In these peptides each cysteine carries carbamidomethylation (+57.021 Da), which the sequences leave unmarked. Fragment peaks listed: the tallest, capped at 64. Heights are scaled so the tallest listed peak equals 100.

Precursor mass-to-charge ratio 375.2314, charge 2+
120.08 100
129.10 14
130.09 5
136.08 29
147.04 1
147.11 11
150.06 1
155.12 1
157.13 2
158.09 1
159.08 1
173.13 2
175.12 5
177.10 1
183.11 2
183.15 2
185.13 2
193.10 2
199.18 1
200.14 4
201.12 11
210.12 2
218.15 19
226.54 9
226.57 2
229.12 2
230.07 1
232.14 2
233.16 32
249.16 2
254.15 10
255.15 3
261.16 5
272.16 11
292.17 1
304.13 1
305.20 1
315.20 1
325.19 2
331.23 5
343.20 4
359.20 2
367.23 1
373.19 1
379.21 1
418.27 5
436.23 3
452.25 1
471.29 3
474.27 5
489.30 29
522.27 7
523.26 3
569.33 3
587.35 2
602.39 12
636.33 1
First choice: FLASIAK [0.99]
Modified residues: none
Molecular formula: C36H60N8O9
Calculated mass: 748.4483 Da
Mass error: -0.1 ppm
Cleavages seen: 6 of 6
Precursor neutral mass: 748.448 Da
Assignments: 147.11: y1, 218.15: y2, 331.23: y3, 418.27: y4, 489.30: y5, 602.39: y6, 261.16: b2, 129.10: y1-H2O, 130.09: y1-NH3, 200.14: y2-H2O, 201.12: y2-NH3, 471.29: y5-H2O, 233.16: a2, 157.13: LA-CO internal, 159.08: AS internal, 185.13: LA internal, 254.15: LAS-H2O internal, 272.16: LAS internal, 343.20: ASIA internal, 120.08: immonium F

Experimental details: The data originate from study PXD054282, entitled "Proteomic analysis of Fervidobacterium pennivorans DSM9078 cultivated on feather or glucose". The sample is from Fervidobacterium pennivorans DSM 9078. Experimental condition: strain: DSM 9078; genome: CP003260. Enzymatic digestion was performed using trypsin. MS instrument: Orbitrap Exploris 480.